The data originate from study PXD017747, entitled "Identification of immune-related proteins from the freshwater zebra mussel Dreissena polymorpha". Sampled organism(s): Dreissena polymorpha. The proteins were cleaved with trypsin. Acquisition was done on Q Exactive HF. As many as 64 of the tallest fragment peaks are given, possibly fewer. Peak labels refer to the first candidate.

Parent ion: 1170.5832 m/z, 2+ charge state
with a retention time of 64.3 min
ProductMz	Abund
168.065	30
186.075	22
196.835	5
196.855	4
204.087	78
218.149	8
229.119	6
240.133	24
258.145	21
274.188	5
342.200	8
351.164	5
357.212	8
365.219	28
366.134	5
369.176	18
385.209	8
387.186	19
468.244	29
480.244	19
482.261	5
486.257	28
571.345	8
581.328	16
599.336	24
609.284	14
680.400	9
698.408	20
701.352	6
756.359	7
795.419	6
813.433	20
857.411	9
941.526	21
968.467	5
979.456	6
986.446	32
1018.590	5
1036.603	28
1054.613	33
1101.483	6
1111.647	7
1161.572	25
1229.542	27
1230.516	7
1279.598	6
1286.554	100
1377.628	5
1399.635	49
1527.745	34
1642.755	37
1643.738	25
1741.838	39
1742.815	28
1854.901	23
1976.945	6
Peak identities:
218.149  y2
229.119  internal EV
240.133  b2-H2O
258.145  b2
342.200  internal EVI
357.212  internal KEV
365.219  y3
369.176  b3-H2O
387.186  b3
468.244  b4-H2O
480.244  y4
486.257  b4
571.345  a5
581.328  b5-H2O
599.336  b5
609.284  y5
680.400  b6-H2O
698.408  b6
756.359  y6
795.419  b7-H2O
813.433  b7
857.411  y7
941.526  b8
979.456  b18-H2O^2
986.446  y8
1036.603  b9-H2O
1054.613  b9
1101.483  y9
1111.647  b10
1161.572  prec-H2O^2
1229.542  y11
1286.554  y12
1399.635  y13
1527.745  y14
1642.755  y15
1741.838  y16
1854.901  y17
Peptide: EKEVIVDKIGGADETFEDFAK
Probability correct: 99%
Modifications: none
Elemental formula: C104H162N24O37
Calculated mass: 2339.1533 Da
Mass error: -0.6 ppm
Source protein: ADF-H domain-containing protein (DPMN_093834, A0A9D4R1D6)
Protein's organism: Dreissena polymorpha
Neutral mass: 2339.152 Da
Residues whose order the peaks leave open: E1-K2, G11-A12, A20-K21